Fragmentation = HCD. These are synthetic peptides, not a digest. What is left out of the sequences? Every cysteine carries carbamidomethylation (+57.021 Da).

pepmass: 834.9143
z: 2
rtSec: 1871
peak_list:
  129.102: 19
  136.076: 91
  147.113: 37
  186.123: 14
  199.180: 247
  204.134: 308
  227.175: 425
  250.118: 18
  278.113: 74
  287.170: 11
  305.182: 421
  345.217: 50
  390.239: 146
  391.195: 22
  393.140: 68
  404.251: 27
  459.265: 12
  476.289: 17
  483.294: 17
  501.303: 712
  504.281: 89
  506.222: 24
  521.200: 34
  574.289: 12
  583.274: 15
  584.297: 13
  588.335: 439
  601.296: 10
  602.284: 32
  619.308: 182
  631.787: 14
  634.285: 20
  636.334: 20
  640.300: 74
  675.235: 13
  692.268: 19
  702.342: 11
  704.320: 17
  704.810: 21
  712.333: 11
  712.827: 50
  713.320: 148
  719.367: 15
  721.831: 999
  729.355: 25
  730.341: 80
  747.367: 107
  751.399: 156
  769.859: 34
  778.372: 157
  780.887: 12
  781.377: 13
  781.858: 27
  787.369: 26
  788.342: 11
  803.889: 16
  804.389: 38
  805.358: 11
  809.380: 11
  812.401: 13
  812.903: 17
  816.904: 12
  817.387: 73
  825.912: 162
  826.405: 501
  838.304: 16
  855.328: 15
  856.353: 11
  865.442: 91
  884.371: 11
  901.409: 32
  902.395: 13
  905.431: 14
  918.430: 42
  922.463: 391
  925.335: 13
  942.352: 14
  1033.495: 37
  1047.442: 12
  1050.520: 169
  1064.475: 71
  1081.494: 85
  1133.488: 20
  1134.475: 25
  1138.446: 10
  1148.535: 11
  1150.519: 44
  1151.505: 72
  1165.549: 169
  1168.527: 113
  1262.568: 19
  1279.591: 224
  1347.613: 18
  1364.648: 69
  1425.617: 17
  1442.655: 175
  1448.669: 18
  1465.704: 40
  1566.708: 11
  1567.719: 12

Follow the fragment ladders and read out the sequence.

Precursor: m/z 834.9143; charge: 2+; neutral mass: 1667.814 Da.

The y ions, taken from the C-terminus, build up from water plus a proton (19.018):
y1 147.113: +128.095 = K
y2 204.134: +57.021 = G
y3 305.182: +101.048 = T
y4 404.251: +99.069 = V
y5 501.303: +97.052 = P
y6 588.335: +87.032 = S
y7 751.399: +163.064 = Y
y8 865.442: +114.043 = N
y9 922.463: +57.021 = G
y10 1050.520: +128.057 = Q
y11 1165.549: +115.029 = D
y12 1279.591: +114.042 = N
y13 1442.655: +163.064 = Y
End of the y ladder to MH+: 226.17 = maybe L/I + L/I

b series, read from the N-terminus, starting from a proton (1.007):
b2 227.175: +226.168 = maybe L/I + L/I
b3 390.239: +163.064 = Y
b4 504.281: +114.042 = N
b5 619.308: +115.027 = D
b6 747.367: +128.059 = Q
b7 804.389: +57.022 = G
b8 918.430: +114.041 = N
b9 1081.494: +163.064 = Y
b10 1168.527: +87.033 = S
b12 1364.648: +196.121 = a gap that may be P + V (this step gives no order)
b13 1465.704: +101.056 = T
Mass difference, last b ion to MH+ minus H2O: 185.11 = a gap that may be G + K (this step gives no order)

From these steps alone: (226.168 Da)YNDQGNYSPVTGK.

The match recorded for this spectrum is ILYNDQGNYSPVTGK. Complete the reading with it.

IL accounts for the 226.168 gap (calc. 226.168).
Its calculated mass is 1667.816 Da, and the precursor gives 1667.814.

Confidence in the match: 99%
Marked peaks:
129.102 y(1)-18
136.076 immonium Y
147.113 y(1)
186.123 y(2)-18
199.180 a(2)
204.134 y(2)
227.175 b(2)
250.118 internal-YN-28
278.113 internal-YN
287.170 y(3)-18
305.182 y(3)
390.239 b(3)
391.195 internal-LYN
393.140 internal-YND
404.251 y(4)
476.289 a(4)
483.294 y(5)-18
501.303 y(5)
504.281 b(4)
506.222 internal-LYND
521.200 internal-YNDQ
583.274 y(11)^2+
588.335 y(6)
601.296 b(5)-18
602.284 b(5)-17
619.308 b(5)
631.787 y(12)-17^2+
640.300 y(12)^2+
712.827 y(13)-18^2+
713.320 y(13)-17^2+
719.367 a(6)
721.831 y(13)^2+
729.355 b(6)-18
730.341 b(6)-17
747.367 b(6)
751.399 y(7)
769.859 y(14)-17^2+
778.372 y(14)^2+
787.369 b(7)-17
804.389 b(7)
825.912 parent-18^2+
826.405 parent-17^2+
865.442 y(8)
901.409 b(8)-17
905.431 y(9)-17
918.430 b(8)
922.463 y(9)
1033.495 y(10)-17
1050.520 y(10)
1064.475 b(9)-17
1081.494 b(9)
1150.519 b(10)-18
1151.505 b(10)-17
1165.549 y(11)
1168.527 b(10)
1262.568 y(12)-17
1279.591 y(12)
1347.613 b(12)-17
1364.648 b(12)
1425.617 y(13)-17
1442.655 y(13)
1448.669 b(13)-17
1465.704 b(13)